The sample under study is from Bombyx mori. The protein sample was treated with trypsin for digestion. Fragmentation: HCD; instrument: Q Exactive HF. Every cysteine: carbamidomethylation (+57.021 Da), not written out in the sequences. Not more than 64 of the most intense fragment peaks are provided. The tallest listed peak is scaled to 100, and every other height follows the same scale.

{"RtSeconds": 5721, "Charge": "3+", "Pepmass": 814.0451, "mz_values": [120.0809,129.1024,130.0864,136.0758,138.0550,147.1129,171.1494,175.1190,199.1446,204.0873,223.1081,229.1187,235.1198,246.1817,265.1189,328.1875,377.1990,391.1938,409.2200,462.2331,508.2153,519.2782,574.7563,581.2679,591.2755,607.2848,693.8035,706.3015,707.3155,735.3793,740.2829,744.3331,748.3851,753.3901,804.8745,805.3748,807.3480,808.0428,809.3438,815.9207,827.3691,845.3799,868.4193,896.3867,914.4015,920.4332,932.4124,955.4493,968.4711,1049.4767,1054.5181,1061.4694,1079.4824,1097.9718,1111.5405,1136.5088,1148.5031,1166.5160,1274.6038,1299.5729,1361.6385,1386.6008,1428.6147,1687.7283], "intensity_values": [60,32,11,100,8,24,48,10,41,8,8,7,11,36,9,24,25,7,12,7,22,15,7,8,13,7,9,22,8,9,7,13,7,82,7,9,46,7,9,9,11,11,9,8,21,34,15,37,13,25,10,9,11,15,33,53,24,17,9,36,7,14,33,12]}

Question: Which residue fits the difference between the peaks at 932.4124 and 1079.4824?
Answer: Gap of 147.0700 observed, consistent with residue mass 147.0684 for phenylalanine (F).

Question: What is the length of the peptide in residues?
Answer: Residue count: 23.

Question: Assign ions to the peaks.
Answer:
| m/z | ion |
|---|---|
| 120.0809 | immonium F |
| 129.1024 | y1-H2O |
| 130.0864 | y1-NH3 |
| 136.0758 | immonium Y |
| 147.1129 | y1 |
| 235.1198 | internal PH |
| 246.1817 | y2 |
| 265.1189 | internal YT |
| 377.1990 | y7^2+ |
| 409.2200 | b4 |
| 508.2153 | internal PHTGD |
| 519.2782 | y5 |
| 574.7563 | b11-H2O^2+ |
| 581.2679 | b6 |
| 607.2848 | internal PHTGDV |
| 693.8035 | b13^2+ |
| 735.3793 | y7-H2O |
| 744.3331 | b7 |
| 753.3901 | y7 |
| 808.0428 | prec-H2O^3+ |
| 827.3691 | b8-H2O |
| 845.3799 | b8 |
| 868.4193 | y8 |
| 914.4015 | b9-H2O |
| 932.4124 | b9 |
| 955.4493 | y9 |
| 1054.5181 | y10 |
| 1061.4694 | b10-H2O |
| 1079.4824 | b10 |
| 1097.9718 | b21^2+ |
| 1111.5405 | y11 |
| 1148.5031 | b11-H2O |
| 1166.5160 | b11 |
| 1274.6038 | y12 |
| 1361.6385 | y13 |
| 1386.6008 | b13 |
| 1687.7283 | b16 |

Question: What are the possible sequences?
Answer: SAIHGDYTSFSYGVSDPHTGDVK
P(correct): 0.99

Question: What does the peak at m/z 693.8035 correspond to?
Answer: The m/z 693.8035 peak is b13^2+, meaning the first 13 residues (SAIHGDYTSFSYG), charge 2+.

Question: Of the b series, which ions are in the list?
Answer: b4, b6, b7, b8, b9, b10, b11, b13, b16 and b21.

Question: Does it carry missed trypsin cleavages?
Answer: None.

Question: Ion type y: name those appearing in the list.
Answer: y1, y2, y5, y7, y8, y9, y10, y11, y12 and y13.